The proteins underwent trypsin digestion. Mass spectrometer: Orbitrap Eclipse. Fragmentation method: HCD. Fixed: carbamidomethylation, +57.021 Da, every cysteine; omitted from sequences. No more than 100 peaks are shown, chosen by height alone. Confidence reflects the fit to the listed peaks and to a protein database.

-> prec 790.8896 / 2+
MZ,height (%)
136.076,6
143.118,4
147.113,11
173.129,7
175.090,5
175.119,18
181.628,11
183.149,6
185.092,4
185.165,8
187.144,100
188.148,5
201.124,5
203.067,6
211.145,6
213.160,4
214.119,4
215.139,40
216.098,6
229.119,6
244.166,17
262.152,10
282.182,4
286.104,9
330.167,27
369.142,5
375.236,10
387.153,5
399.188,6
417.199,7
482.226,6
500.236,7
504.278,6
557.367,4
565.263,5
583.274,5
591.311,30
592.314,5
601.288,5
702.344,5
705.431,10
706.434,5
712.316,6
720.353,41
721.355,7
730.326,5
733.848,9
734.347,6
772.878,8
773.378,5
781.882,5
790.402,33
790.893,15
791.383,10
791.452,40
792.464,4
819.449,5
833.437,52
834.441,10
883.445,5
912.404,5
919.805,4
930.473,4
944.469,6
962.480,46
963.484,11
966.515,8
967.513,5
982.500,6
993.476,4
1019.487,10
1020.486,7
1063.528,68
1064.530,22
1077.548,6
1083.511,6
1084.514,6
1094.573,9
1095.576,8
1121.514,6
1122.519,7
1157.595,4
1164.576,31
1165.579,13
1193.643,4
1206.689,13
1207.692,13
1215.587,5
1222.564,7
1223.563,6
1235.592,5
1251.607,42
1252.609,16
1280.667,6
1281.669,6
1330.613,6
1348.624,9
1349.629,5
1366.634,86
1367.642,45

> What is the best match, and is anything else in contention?
TLDSTTELESELSR
Confidence in the match: 99%
Next best: none found

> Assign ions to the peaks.
187.144  a2
1366.634  y12
1063.528  y9
833.437  y7
962.480  y8
1367.642  y12 13C
1251.607  y11
720.353  y6
215.139  b2
1164.576  y10
591.311  y5
330.167  b3
1064.530  y9 13C
175.119  y1
1252.609  y11 13C
790.893  prec 2+
1165.579  y10 13C
963.484  y8 13C
834.441  y7 13C
262.152  y2
375.236  y3
1348.624  y12-H2O
721.355  y6 13C
417.199  b4
500.236  b5-H2O
173.129  internal-LS-CO
203.067  internal-DS
504.278  y4
944.469  y8-H2O
229.119  internal-LD
399.188  b4-H2O
201.124  internal-LS
781.882  prec-H2O 2+
592.314  y5 13C
188.148  a2 13C
601.288  b6-H2O
702.344  y6-H2O
1349.629  y12-H2O 13C
730.326  b7-H2O

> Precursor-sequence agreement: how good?
Compared with the calculated m/z (790.8861), the error amounts to +4.4 ppm.

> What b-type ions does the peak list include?
b2, b3 and b4.

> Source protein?
Thyroid hormone receptor interactor 11 (Trip11, A0A8C2LRS5), residues 885 to 898; the same sequence is also encoded elsewhere (other genes: 1).

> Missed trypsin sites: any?
None present.